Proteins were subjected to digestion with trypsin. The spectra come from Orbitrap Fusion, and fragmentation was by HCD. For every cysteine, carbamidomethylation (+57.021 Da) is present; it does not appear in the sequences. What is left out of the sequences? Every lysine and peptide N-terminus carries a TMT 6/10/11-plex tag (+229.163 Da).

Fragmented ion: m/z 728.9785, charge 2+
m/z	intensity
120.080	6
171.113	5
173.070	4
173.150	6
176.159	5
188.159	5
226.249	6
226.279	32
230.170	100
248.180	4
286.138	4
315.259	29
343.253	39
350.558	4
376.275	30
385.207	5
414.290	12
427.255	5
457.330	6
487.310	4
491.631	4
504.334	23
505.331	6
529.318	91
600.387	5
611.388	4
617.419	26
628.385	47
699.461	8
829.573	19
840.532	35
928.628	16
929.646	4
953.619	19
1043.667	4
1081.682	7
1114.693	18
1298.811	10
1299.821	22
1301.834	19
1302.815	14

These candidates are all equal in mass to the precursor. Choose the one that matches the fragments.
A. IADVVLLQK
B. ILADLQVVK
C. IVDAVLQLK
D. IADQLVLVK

The answer is A, IADVVLLQK. Matches among the b and y ions: 14 for A, 4 for B, 8 for C and 8 for D.

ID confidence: 99%
Peak assignments: 230.170 = whole tag, 529.318 = b3, 628.385 = b4, 343.253 = b1, 840.532 = b6, 376.275 = y1, 315.259 = a1, 617.419 = y3, 504.334 = y2, 953.619 = b7, 829.573 = y5, 1114.693 = y8, 928.628 = y6, 414.290 = b2, 1081.682 = b8, 600.387 = y3-NH3, 427.255 = DVVL internal, 385.207 = ADVV internal, 487.310 = y2-NH3, 1043.667 = y7, 286.138 = ADV internal